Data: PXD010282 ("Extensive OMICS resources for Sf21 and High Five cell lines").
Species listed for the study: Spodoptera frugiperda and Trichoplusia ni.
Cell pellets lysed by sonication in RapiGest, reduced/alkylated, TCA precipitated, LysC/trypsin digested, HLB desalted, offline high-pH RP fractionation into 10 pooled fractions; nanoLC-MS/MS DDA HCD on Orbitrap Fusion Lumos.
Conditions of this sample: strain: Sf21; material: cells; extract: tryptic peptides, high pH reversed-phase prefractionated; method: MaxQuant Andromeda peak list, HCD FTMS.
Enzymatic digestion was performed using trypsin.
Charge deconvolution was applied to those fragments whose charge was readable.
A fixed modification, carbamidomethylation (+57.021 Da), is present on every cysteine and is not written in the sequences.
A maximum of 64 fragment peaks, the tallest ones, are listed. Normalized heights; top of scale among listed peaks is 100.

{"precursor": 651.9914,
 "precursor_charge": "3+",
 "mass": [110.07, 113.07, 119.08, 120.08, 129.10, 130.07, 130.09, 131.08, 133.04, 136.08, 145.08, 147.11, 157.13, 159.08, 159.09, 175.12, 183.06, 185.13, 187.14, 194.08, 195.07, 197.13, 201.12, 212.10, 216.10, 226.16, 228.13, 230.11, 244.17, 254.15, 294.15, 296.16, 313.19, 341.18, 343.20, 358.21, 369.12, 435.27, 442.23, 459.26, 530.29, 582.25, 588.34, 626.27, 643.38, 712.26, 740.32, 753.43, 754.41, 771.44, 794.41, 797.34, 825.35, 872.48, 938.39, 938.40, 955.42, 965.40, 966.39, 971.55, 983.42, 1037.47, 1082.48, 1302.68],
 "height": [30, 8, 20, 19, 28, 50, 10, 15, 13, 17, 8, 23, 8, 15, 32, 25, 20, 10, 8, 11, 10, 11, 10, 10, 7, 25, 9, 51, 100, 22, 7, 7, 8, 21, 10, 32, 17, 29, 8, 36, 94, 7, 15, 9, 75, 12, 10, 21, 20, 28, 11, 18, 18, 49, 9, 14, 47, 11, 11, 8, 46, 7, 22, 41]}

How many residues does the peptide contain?
18 residues long.

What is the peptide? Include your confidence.
- GTLCGHNGWVTQIATNPK 0.99

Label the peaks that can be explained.
244.17 y2; 530.29 y5; 643.38 y6; 230.11 int. TQ; 872.48 y8; 955.42 a9; 983.42 b9; 459.26 y4; 358.21 y3; 159.09 immonium W; 110.07 immonium H; 129.10 y1-H2O; 771.44 y7; 226.16 y2-H2O; 147.11 y1; 1082.48 b10; 254.15 b3-H2O; 753.43 y7-H2O; 341.18 y3-NH3; 754.41 y7-NH3; 797.34 b8; 159.08 b2; 131.08 a2; 133.04 immonium C(cam); 966.39 b9-NH3; 965.40 b9-H2O; 185.13 int. IA; 201.12 int. VT; 130.09 y1-NH3; 740.32 b7; 343.20 int. TQI; 212.10 int. NP; 626.27 b6; 442.23 y4-NH3; 971.55 y9; 313.19 y6-H2O^2; 157.13 int. IA-CO; 216.10 int. TN

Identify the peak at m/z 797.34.
That peak, m/z 797.34, is b8: the first 8 residues (GTLCGHNG), charge 1+.